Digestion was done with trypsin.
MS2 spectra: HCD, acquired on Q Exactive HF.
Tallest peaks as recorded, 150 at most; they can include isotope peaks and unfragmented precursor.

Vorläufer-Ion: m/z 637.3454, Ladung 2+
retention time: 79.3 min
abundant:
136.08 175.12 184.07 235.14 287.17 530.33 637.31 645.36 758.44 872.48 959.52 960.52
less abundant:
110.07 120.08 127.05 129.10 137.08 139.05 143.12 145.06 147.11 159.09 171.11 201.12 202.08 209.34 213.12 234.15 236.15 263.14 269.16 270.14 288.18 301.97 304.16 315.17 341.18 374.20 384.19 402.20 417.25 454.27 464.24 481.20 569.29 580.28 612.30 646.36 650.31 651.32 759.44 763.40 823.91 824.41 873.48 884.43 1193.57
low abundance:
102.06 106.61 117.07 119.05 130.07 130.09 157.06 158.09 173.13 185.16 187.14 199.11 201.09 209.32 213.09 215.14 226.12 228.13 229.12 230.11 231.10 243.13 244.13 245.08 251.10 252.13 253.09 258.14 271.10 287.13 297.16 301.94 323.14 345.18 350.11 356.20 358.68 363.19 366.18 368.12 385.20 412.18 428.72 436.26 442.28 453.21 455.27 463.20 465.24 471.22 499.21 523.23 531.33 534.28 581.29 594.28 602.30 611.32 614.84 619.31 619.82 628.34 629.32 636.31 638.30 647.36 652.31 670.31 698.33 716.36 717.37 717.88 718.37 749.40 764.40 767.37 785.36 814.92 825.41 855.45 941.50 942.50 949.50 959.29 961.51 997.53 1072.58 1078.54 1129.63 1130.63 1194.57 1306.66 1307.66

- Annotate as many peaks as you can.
  102.06: imm(E); 117.07: a2; 127.05: b2-H2O; 143.12: int(GL-CO); 145.06: b2; 158.09: y1-NH3; 171.11: int(GL); 173.13: int(LS-CO); 175.12: y1; 184.07: b3-H2O; 201.12: int(LS); 202.08: b3; 215.14: int(IE-CO); 228.13: int(NL); 229.12: int(LD); 243.13: int(IE); 258.14: int(SGL); 287.13: y2-NH3; 287.17: a4; 288.18: a4+i; 297.16: b4-H2O; 304.16: y2; 315.17: b4; 345.18: int(SGLS); 374.20: a5; 384.19: b5-H2O; 402.20: b5; 417.25: y3; 499.21: b6-NH3; 530.33: y4; 531.33: y4+i; 611.32: b7-H2O; 612.30: b7-NH3; 628.34: precursor-H2O^2; 629.32: b7; 645.36: y5; 646.36: y5+i; 758.44: y6; 759.44: y6+i; 855.45: y7-NH3; 872.48: y7; 873.48: y7+i; 941.50: y8-H2O; 942.50: y8-NH3; 959.52: y8; 960.52: y8+i

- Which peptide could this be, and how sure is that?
  GSGLSNLDLIER
P(correct): 99%

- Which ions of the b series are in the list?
  b2, b3, b4, b5 and b7.

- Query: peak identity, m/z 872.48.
  The ion y7 accounts for m/z 872.48: the last 7 residues (NLDLIER), charge 1+.

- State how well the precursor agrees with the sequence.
  Taking 637.3410 as the calculated m/z, the error equals +7.0 ppm.

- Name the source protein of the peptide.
  TSK-associating protein 1 (TSA1, F4ICX9), residues 33 to 44; it is shared, with other genes numbering 4.